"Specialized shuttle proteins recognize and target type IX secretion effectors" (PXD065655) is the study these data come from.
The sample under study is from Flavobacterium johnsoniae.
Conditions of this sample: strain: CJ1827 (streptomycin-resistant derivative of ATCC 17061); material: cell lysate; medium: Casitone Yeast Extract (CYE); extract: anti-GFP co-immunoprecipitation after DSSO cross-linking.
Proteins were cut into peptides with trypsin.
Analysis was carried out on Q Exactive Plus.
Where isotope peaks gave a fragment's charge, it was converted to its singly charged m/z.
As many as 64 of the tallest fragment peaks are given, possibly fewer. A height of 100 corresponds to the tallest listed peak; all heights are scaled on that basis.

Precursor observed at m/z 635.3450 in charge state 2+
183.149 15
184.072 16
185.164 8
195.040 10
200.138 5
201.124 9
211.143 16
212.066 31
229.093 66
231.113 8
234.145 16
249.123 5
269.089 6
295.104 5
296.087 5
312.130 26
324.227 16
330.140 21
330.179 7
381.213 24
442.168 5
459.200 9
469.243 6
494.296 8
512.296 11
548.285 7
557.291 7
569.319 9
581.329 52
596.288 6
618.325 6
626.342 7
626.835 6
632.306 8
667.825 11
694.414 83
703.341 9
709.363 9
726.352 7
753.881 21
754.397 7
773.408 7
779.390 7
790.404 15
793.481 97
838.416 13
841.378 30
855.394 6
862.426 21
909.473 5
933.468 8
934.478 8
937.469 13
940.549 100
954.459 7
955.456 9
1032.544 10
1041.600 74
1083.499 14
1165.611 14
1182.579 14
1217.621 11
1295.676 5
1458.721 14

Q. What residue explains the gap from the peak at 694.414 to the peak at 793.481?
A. A gap of 99.067 fits valine (V), residue mass 99.068.

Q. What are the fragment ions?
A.
234.145 → y(2)+ +SK
381.213 → y(3)+ +F
494.296 → y(4)+ +L
581.329 → y(5)+ +S
694.414 → y(6)+ +I
793.481 → y(7)+ +V
940.549 → y(8)+ +F
1041.600 → y(9)+ +T
229.093 → b(2)+ +NN
330.140 → b(3)+ +T
512.296 → y(9)-H2O++
569.319 → y(10)-H2O++
212.066 → b(2)-NH3+
312.130 → b(3)-H2O+
459.200 → b(4)-H2O+
626.342 → p-H2O++
626.835 → p-NH3++
201.124 → internal IS
231.113 → internal TF-H2O
249.123 → internal TF

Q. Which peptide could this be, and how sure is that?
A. NNTFVISLFSK
Confidence in the match: almost certain, 99%

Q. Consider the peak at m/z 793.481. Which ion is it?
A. m/z 793.481 is due to y(7)+, that is, the last 7 residues (VISLFSK), charge 1+.